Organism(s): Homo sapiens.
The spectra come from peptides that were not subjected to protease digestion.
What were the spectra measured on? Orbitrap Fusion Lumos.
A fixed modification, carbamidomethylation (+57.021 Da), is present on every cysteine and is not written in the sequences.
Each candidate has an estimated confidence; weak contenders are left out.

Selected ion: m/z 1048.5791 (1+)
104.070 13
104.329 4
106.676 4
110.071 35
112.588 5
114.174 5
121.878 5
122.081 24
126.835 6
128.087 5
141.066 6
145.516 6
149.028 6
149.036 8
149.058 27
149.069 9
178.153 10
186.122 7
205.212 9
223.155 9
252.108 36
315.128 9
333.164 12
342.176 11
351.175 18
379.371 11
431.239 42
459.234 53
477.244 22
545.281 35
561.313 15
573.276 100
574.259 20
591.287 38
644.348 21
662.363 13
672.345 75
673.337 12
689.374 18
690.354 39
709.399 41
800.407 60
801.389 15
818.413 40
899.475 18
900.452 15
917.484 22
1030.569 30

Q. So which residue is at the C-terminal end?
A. Leucine or isoleucine, written L/I.

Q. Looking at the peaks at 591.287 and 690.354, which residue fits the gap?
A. It works out to 99.067, which fits valine (V) (residue mass 99.068).

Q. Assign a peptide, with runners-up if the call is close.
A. EPLHNVQVL
How sure: very strong

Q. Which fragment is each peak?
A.
709.399 → y6
477.244 → b4
591.287 → b5
690.354 → b6
818.413 → b7
917.484 → b8
459.234 → b4-H2O
573.276 → b5-H2O
574.259 → b5-NH3
672.345 → b6-H2O
800.407 → b7-H2O
801.389 → b7-NH3
899.475 → b8-H2O
900.452 → b8-NH3
662.363 → a6
1030.569 → prec-H2O
252.108 → int. HN
342.176 → int. NVQ
351.175 → int. HNV
561.313 → int. PLHNV
689.374 → int. PLHNVQ
110.071 → imm H